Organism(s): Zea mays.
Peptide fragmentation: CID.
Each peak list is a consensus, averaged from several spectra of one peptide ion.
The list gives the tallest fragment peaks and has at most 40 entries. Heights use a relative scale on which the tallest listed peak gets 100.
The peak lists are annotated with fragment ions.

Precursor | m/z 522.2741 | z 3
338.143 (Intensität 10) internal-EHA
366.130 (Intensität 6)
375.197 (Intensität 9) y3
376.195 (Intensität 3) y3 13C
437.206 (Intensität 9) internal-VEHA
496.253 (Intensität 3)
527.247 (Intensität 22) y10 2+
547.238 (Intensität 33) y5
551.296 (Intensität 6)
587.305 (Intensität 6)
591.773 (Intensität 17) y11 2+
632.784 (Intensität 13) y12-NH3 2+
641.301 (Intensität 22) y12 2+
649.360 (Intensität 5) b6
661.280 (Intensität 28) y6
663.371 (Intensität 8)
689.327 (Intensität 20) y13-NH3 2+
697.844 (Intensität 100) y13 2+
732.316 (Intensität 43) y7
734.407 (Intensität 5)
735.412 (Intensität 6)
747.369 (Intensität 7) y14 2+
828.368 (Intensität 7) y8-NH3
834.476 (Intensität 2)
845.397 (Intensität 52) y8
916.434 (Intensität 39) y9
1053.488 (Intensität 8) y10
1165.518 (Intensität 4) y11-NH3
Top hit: AVLVEHALANGDAER
Certainty: 99%
Modifications: none
Calculated monoisotopic mass: 1563.8005 Da
Intensity explained: 92%